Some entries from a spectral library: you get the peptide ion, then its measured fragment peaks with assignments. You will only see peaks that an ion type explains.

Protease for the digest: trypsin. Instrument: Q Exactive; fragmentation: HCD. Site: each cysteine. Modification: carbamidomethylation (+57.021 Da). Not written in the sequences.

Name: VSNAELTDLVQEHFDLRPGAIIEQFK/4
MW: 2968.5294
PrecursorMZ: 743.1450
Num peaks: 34
215.138 105 int LT
273.118 183 int SNA
283.138 119 b3-H2O+
294.180 108 y2+
301.149 227 b3+
315.128 193 int NAE
330.164 152 int LTD
344.191 103 a4+
372.186 216 b4+
402.160 158 int SNAE
501.227 99 b5+
636.374 999 y11++
676.360 127 y17+++
714.049 191 y18+++
752.395 290 y19+++
767.422 163 y13++
786.079 768 y20+++
823.773 773 y21+++
835.950 334 y14++
866.786 516 y22+++
890.466 351 y23+++
900.471 288 y15++
928.482 182 y24+++
955.489 137 y16-H2O++
955.988 246 y16-NH3++
957.494 224 y25+++
964.501 588 y16++
1002.554 149 y9+
1014.036 492 y17++
1070.578 241 y18++
1128.090 323 y19++
1178.614 502 y20++
1235.161 195 y21++
1271.742 104 y11+
Estimated probability: 90%

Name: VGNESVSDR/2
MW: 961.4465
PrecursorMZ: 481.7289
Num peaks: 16
72.081 999 V immonium
87.056 168 N immonium
88.040 122 D immonium
129.102 277 a2+
157.097 156 b2+
175.118 411 y1+
203.065 230 int SD
271.139 106 b3+
377.176 168 y3+
472.728 101 p-H2O++
476.245 148 y4+
563.276 353 y5+
692.318 130 y6+
806.360 106 y7+
846.358 89 y8-NH3+
863.380 282 y8+
Estimated probability: 99%

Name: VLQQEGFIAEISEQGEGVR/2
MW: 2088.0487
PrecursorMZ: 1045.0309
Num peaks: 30
175.118 155 y1+
185.164 130 a2+
213.159 123 b2+
240.096 96 int QE-H2O
242.148 79 int LQ
257.123 149 int QQ
258.107 56 int QE
331.207 139 y3+
341.217 175 b3+
469.277 105 b4+
517.270 162 y5+
598.319 152 b5+
645.329 129 y6+
655.341 62 b6+
774.376 148 y7+
785.384 73 b7-NH3+
802.403 171 b7+
861.402 574 y8+
915.498 107 b8+
929.949 139 y17-H2O++
974.485 320 y9+
986.532 75 b9+
1103.530 436 y10+
1115.578 77 b10+
1174.565 999 y11+
1287.650 486 y12+
1434.721 171 y13+
1491.738 543 y14+
1620.782 246 y15+
1748.834 154 y16+
Estimated probability: 99%

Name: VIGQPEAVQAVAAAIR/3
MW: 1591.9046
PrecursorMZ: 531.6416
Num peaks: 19
143.117 261 int IG-CO
157.133 340 int AI-CO
171.112 201 int IG
175.118 705 y1+
185.128 254 int AI
185.164 443 a2+
213.159 269 b2+
288.202 159 y2+
298.139 210 int PEA
359.239 157 y3+
398.239 152 b4+
430.275 364 y4+
501.312 999 y5+
598.337 157 y12++
600.379 487 y6+
671.417 573 y7+
695.370 316 b7+
794.434 146 b8+
799.471 288 y8+
Estimated probability: 99%

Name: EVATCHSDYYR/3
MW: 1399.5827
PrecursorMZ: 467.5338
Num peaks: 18
102.055 208 a1+
110.071 322 H immonium
136.075 264 Y immonium
145.097 212 int AT-CO
158.092 286 y1-NH3+
173.092 240 int AT
175.118 582 y1+
201.123 835 a2+
211.107 200 b2-H2O+
420.683 599 y6++
491.693 235 y7-H2O++
492.188 200 y7-NH3++
500.699 811 y7++
551.222 849 y8++
577.735 328 y9-H2O++
586.740 999 y9++
703.300 733 y5+
840.360 460 y6+
Estimated probability: 99%

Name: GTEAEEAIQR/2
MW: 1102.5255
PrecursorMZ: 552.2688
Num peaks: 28
84.045 115 E-H2O immonium
102.055 518 E immonium
131.081 266 a2+
141.065 514 b2-H2O+
159.076 443 b2+
173.091 42 int EA-CO
175.119 263 y1+
183.075 102 int EA-H2O
201.086 186 int EA
231.097 44 int TE
259.090 45 int EE
270.107 554 b3-H2O+
286.149 53 y2-NH3+
288.118 213 b3+
303.176 439 y2+
312.118 109 int EAE-H2O
330.128 92 int EAE
341.145 96 b4-H2O+
359.155 121 b4+
416.259 298 y3+
470.186 51 b5-H2O+
487.296 485 y4+
543.261 111 p-H2O++
616.338 802 y5+
745.379 830 y6+
816.417 999 y7+
927.445 136 y8-H2O+
945.459 347 y8+
Estimated probability: 99%